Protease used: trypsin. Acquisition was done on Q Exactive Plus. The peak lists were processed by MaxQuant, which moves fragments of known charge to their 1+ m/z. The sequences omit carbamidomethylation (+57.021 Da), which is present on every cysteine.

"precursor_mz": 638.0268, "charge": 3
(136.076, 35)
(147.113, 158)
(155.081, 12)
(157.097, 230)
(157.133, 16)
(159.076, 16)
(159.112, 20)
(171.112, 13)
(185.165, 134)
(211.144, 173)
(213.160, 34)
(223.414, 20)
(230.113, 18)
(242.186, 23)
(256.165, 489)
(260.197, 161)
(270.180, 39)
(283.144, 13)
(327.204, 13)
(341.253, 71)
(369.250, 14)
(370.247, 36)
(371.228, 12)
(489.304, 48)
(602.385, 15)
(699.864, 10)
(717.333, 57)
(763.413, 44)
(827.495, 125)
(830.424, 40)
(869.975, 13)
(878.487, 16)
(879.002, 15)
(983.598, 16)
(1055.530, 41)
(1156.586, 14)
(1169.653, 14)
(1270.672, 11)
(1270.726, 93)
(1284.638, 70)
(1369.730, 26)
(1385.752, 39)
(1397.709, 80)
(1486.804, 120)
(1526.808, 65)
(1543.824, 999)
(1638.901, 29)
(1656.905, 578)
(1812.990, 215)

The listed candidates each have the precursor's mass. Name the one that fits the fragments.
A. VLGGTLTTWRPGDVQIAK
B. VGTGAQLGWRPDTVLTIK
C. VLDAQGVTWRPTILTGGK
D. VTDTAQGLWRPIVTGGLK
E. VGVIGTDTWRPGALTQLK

E, i.e. VGVIGTDTWRPGALTQLK.

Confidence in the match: very high
Matched peaks:
y1: 147.113
y2: 260.197
y4: 489.304
y5: 602.385
y8: 827.495
y9: 983.598
y11: 1270.726
y12: 1385.752
y13: 1486.804
y14: 1543.824
y15: 1656.905
y16^2+: 878.487
y17: 1812.990
b2: 157.097
b3: 256.165
b4: 369.250
y2-H2O: 242.186
y3-H2O: 370.247
y3-NH3: 371.228
y14-NH3: 1526.808
y14-H2O^2+: 763.413
y15-H2O: 1638.901
y16-NH3^2+: 869.975
a4: 341.253
PG internal: 155.081
GT internal: 159.076
IG internal: 171.112
VI-CO internal: 185.165
VI internal: 213.160
TQ internal: 230.113
GVI internal: 270.180
GVIG internal: 327.204